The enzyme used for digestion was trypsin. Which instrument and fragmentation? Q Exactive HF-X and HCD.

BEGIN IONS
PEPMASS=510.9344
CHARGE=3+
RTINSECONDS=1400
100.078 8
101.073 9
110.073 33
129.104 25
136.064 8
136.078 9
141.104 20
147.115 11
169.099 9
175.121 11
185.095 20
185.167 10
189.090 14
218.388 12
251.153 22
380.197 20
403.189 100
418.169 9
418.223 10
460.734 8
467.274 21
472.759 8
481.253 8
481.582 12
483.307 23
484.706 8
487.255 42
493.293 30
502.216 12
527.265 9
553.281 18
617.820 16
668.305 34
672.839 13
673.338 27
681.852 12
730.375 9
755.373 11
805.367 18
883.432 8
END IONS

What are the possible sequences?
APQTIHQDIHQDK
Match probability: 0.99

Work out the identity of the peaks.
[(147.115, "y1"), (527.265, "y4"), (755.373, "y6"), (883.432, "y7"), (617.820, "y10++"), (681.852, "y11++"), (730.375, "y12++"), (487.255, "y12+++"), (169.099, "b2"), (129.104, "y1-H2O"), (672.839, "y11-H2O++"), (673.338, "y11-NH3++"), (380.197, "b4-H2O"), (141.104, "a2"), (101.073, "imm. Q"), (110.073, "imm. H")]